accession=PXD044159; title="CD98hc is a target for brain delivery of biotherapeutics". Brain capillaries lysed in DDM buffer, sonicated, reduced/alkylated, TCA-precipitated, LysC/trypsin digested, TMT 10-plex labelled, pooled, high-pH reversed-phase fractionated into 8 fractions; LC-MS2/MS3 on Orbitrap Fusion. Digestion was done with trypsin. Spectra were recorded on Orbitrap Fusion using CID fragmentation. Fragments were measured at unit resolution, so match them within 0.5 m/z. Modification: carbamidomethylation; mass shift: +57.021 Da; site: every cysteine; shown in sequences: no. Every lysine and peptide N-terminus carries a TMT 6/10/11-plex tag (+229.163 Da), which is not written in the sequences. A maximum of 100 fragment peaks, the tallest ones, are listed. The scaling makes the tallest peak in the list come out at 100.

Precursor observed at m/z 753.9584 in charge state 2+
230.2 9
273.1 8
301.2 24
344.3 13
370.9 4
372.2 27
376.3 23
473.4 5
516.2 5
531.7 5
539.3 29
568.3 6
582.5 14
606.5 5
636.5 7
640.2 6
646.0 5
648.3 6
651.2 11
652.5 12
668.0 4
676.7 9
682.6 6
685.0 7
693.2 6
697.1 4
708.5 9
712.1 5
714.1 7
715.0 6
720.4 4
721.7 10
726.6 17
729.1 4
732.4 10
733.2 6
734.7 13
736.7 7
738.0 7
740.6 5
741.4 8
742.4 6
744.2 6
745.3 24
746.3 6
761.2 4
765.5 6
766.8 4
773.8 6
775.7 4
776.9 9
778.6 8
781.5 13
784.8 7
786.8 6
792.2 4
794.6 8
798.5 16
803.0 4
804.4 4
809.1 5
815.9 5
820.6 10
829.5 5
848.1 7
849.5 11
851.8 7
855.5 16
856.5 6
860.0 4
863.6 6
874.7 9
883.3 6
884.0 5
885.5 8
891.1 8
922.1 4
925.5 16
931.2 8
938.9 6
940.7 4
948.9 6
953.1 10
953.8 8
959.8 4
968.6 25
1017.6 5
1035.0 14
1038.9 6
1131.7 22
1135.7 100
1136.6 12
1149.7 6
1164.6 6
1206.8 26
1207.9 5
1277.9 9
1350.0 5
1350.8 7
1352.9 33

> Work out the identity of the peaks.
376.3: y1, 539.3: y2, 652.5: y3, 765.5: y4, 925.5: y5, 1135.7: y7, 568.3: y7++, 1206.8: y8, 301.2: b1, 372.2: b2, 582.5: b4, 855.5: b6, 968.6: b7, 1131.7: b8, 344.3: a2, 856.5: b6 iso1, 1136.6: y7 iso1, 1207.9: y8 iso1

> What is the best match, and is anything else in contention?
AAPICLLYK (prob. 99%)